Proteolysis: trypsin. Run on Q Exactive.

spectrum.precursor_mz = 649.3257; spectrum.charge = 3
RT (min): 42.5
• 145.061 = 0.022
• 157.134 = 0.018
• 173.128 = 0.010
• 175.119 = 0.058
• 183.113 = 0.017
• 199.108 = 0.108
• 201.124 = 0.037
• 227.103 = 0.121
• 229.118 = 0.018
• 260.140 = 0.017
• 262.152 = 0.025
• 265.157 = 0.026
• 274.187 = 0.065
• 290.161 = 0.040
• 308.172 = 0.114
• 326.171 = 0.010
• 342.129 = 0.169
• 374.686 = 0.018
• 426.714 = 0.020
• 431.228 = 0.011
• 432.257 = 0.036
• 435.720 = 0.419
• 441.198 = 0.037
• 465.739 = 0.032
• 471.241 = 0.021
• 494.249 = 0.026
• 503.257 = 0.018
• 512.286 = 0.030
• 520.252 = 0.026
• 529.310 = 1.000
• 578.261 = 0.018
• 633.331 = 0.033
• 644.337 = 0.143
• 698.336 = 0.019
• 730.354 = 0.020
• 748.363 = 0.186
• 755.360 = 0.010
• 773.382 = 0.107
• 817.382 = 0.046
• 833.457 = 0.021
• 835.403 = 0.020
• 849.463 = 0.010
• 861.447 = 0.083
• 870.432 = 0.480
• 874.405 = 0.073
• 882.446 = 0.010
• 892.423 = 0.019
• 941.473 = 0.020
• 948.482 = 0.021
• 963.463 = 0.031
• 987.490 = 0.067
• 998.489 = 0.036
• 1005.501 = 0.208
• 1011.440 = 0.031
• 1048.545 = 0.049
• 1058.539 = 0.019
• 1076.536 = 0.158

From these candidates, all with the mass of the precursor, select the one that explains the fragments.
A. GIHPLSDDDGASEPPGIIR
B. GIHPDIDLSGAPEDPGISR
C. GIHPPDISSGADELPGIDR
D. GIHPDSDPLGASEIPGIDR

Option: B; peptide: GIHPDIDLSGAPEDPGISR.

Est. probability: 0.99
Peak annotations: 529.310 is y5+, 870.432 is y8+, 435.720 is y8++, 1005.501 is b10+, 748.363 is b7+, 342.129 is internal-PED, 1076.536 is b11+, 644.337 is y6+, 227.103 is internal-PE, 308.172 is b3+, 199.108 is internal-PE-CO, 773.382 is y7+, 861.447 is b8+, 987.490 is b10-H2O+, 175.119 is y1+, 1048.545 is a11+, 290.161 is b3-H2O+, 441.198 is internal-PDID, 201.124 is internal-LS, 432.257 is y4+, 998.489 is y10+, 633.331 is b6+, 465.739 is b9-H2O++, 512.286 is y5-NH3+, 494.249 is b10-H2O++, 520.252 is b5+, 265.157 is y5++, 262.152 is y2+, 145.061 is internal-SG, 948.482 is b9+, 471.241 is y9++, 833.457 is a8+, 426.714 is y8-H2O++, 730.354 is b7-H2O+, 941.473 is y9+, 229.118 is internal-DI, 374.686 is b7++, 503.257 is b10++, 183.113 is internal-LS-H2O, 431.228 is b8++, 326.171 is internal-PDI, 173.128 is internal-LS-CO